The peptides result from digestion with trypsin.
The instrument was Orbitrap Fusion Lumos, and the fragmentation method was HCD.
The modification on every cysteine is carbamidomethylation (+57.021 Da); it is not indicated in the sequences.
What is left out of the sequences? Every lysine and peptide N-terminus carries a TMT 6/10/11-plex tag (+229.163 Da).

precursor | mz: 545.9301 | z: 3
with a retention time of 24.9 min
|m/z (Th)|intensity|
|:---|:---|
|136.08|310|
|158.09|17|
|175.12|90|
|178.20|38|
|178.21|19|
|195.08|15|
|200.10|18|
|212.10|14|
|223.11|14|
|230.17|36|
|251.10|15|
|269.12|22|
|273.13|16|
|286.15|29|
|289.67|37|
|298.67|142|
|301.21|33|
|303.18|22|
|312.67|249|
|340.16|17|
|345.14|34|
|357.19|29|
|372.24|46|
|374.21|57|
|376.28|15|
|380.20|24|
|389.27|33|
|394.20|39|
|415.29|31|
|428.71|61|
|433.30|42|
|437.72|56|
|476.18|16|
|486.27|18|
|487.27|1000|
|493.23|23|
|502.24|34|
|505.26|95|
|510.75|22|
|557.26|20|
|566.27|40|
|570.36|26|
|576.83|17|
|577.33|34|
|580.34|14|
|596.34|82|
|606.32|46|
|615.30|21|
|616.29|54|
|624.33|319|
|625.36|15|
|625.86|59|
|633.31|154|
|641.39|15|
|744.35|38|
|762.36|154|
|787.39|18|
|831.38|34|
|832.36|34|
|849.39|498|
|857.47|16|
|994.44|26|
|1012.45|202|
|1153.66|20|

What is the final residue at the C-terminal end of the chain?
R, arginine.

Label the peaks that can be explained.
136.08  immonium Y
158.09  y1-NH3
175.12  y1
200.10  int(AQ)
223.11  int(YS-CO)
230.17  whole tag
251.10  int(YS)
286.15  y2-NH3
301.21  b1
303.18  y2
312.67  b4^2
345.14  int(SEQ)
357.19  y3-NH3
372.24  b2
374.21  y3
394.20  b5^2
428.71  b6-H2O^2
437.72  b6^2
476.18  int(SEQM)
487.27  b3
493.23  b7-H2O^2
502.24  b7^2
505.26  y4
557.26  b8-H2O^2
566.27  b8^2
596.34  a4
606.32  b4-H2O
616.29  y5-NH3
624.33  b4
633.31  y5
744.35  y6-H2O
762.36  y6
787.39  b5
831.38  y7-H2O
832.36  y7-NH3
849.39  y7
994.44  y8-H2O
1012.45  y8

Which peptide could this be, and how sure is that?
* AADHYSEQMAQR (0.99)